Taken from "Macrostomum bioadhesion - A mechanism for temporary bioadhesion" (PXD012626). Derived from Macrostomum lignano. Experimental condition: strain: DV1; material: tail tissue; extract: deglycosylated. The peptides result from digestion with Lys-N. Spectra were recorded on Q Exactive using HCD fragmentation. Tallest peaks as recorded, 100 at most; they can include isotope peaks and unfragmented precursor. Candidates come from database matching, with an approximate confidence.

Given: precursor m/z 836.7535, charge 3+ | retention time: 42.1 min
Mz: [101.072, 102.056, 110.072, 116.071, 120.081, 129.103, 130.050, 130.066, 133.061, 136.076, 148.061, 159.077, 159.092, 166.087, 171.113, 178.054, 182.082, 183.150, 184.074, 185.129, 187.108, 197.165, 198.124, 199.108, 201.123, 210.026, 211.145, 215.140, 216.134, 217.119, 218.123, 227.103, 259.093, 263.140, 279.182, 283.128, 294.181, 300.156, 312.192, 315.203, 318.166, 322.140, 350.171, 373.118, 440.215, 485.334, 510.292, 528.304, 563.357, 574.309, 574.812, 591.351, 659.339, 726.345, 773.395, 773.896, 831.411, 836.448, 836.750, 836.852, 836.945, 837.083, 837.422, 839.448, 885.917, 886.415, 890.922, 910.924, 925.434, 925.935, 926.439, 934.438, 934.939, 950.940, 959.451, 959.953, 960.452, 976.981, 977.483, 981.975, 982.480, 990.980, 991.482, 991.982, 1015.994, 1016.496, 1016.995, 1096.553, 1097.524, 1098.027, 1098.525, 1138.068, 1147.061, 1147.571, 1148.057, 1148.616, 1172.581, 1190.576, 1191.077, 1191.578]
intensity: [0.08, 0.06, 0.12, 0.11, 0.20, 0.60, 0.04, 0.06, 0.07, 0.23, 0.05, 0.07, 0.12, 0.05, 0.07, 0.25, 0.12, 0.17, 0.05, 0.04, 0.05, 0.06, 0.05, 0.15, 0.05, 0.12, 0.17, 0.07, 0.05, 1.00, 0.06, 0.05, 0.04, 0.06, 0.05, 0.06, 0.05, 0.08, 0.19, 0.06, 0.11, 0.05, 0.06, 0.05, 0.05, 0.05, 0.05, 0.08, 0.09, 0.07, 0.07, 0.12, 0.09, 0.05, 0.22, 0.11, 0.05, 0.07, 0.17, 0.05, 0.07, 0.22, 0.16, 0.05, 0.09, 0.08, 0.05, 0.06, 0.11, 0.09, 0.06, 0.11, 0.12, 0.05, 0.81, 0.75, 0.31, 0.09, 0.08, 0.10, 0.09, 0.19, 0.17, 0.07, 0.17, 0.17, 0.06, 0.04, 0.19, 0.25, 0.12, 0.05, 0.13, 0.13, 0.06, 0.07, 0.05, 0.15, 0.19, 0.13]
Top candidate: KSVYLPC[+57.0215]DVEGAPEPTRTWRF, confident, 99%
Formula: C113H170N30O33S
Precursor mass error: +4.8 ppm
Measured neutral mass: 2507.239 Da
Stretches of unproven order: C7-D8, V9-E10, G11-R20
Peaks accounted for: Imm-E 102.056; Imm-F 120.081; Imm-Y 136.076; Imm-W 159.092; y1 166.087; b2-H2O 198.124; b2-NH3 199.108; b2 216.134; b3 315.203; internal SVY 350.171; internal PC[+57.0215]D 373.118; a5 563.357; b5 591.351; y11^2+ 659.339; y13^2+ 773.395; y13^2+ isotope 773.896; b7-NH3 831.411; precursor^3+ 836.750; precursor^3+ isotope 837.083; precursor^3+ 2nd isotope 837.422; y15^2+ 910.924; y16-NH3^2+ 950.940; y16^2+ 959.451; y16^2+ isotope 959.953; y16^2+ 2nd isotope 960.452; y17^2+ 1015.994; y17^2+ isotope 1016.496; y17^2+ 2nd isotope 1016.995; y18^2+ 1097.524; y18^2+ isotope 1098.027; y18^2+ 2nd isotope 1098.525; y19^2+ 1147.061; y19^2+ isotope 1147.571; y9-NH3 1172.581; y20^2+ 1190.576; y20^2+ isotope 1191.077; y20^2+ 2nd isotope 1191.578